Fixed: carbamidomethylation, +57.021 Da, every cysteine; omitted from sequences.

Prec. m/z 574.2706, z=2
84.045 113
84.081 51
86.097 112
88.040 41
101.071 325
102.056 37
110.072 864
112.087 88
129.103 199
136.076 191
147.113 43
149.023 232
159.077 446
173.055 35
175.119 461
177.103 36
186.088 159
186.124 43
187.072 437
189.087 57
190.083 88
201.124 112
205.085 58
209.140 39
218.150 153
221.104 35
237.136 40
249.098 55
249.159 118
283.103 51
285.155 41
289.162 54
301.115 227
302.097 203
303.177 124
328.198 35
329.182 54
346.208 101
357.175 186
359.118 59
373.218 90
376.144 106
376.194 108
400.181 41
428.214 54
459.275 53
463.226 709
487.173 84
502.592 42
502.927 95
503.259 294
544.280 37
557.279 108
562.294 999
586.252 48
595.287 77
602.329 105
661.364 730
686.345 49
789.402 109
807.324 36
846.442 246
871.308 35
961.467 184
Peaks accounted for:
y1	175.119
y3	289.162
y4	376.194
y5	463.226
y6	562.294
y7	661.364
y9	846.442
y10	961.467
b2	187.072
b3	302.097
b4	359.118
b5	487.173
b6	586.252
y6-H2O	544.280
a1	88.040
a2	159.077
internal DG	173.055
internal GQ	186.088
internal GQV	285.155
internal DGQ	301.115
internal DGQV	400.181
immonium Q-NH3	84.045
immonium Q	101.071
immonium R-NH3	112.087
Sequence: DADGQVVSSGGR - confident
PTMs: none
Chemical formula: C44H74N16O20
Theoretical neutral mass: 1146.5265 Da
Cleavages seen: 9 of 11
From protein: Phosphoribosylamine--glycine ligase (purD, Q0RBA0)
Species: Frankia alni
Observed mass: 1146.527 Da

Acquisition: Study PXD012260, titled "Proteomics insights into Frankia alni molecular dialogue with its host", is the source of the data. The sample derives from Frankia alni ACN14a. The sample: strain: ACN14a. The proteins were cleaved with trypsin. The spectra were recorded on Q Exactive.